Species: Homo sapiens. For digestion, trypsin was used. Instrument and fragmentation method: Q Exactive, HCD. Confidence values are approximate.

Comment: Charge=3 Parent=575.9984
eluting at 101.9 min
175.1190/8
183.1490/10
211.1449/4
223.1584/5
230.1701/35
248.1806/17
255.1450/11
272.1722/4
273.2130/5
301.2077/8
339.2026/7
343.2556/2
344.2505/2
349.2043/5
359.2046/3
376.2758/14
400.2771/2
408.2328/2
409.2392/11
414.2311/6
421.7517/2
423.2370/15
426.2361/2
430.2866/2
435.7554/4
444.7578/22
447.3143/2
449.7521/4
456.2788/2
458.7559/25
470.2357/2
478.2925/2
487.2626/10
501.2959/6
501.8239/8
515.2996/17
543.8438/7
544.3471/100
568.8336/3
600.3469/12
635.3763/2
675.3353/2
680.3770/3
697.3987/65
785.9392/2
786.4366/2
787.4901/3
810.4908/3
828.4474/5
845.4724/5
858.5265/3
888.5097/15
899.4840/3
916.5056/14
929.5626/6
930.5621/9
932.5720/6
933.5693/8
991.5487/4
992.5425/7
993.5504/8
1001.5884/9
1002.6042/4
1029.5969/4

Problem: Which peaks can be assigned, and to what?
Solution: y(1)+ +R at 175.12, y(2)+ +P at 272.17, y(3)+ +S at 359.20, y(4)+ +Q at 487.26, y(5)+ +L at 600.35, y(6)+ +P at 697.40, y(6)++ at 349.20, y(7)+ +I at 810.49, b(6)+ at 845.47, b(6)++ at 423.24, b(7)+ +A at 916.51, b(7)++ at 458.76, b(8)+ +I at 1029.60, b(8)++ at 515.30, y(2)-NH3+ at 255.15, y(4)-NH3+ at 470.24, y(6)-NH3+ at 680.38, b(2)-NH3+ at 456.28, b(6)-NH3+ at 828.45, b(6)-H2O++ at 414.23, b(7)-NH3+ at 899.48, b(7)-H2O++ at 449.75, a(7)+ at 888.51, PLQ internal at 339.20, PLQS internal at 426.24, cleaved tag at 230.17

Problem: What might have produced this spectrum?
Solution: (tmt)-RSPTSSAIPLQSPR 99%

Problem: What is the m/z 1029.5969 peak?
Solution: m/z 1029.5969, ion b(8)+, the first 8 residues (RSPTSSAI), charge 1+.